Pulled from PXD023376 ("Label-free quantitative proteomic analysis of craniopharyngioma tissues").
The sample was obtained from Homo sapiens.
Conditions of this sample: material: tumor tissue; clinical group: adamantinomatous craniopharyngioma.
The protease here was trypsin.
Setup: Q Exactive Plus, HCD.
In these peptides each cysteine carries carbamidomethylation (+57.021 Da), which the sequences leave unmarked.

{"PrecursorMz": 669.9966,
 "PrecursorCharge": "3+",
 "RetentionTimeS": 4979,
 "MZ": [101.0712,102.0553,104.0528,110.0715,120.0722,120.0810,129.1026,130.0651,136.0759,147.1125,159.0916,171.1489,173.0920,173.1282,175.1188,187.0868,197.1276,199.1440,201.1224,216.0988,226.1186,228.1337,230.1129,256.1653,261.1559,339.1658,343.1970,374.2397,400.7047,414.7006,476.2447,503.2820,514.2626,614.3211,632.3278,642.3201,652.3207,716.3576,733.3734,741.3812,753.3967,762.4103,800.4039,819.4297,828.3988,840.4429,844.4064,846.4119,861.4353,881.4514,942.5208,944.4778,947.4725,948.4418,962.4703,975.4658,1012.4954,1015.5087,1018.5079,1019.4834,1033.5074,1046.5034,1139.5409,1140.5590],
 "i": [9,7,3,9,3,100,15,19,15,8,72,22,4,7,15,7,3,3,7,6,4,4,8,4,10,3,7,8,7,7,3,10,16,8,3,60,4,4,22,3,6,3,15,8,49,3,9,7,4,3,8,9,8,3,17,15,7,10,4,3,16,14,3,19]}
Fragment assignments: 101.07 imm. Q; 102.06 imm. E; 120.08 imm. F; 129.10 y1-H2O; 147.11 y1; 159.09 imm. W; 173.09 AT internal; 228.13 LN internal; 230.11 TQ internal; 261.16 y2; 374.24 y3; 414.70 b6 2+; 503.28 y4; 514.26 b4; 614.32 y5-H2O; 632.33 y5; 642.32 b5; 733.37 y6; 800.40 a6; 828.40 b6; 844.41 y7-NH3; 861.44 y7; 944.48 y8-H2O; 947.47 a7; 962.47 y8; 975.47 b7; 1015.51 y9-H2O; 1018.51 a8; 1033.51 y9; 1046.50 b8
Interpretation: REVEQWFATQTEELNK
Probability: 0.99
Modified residues: none
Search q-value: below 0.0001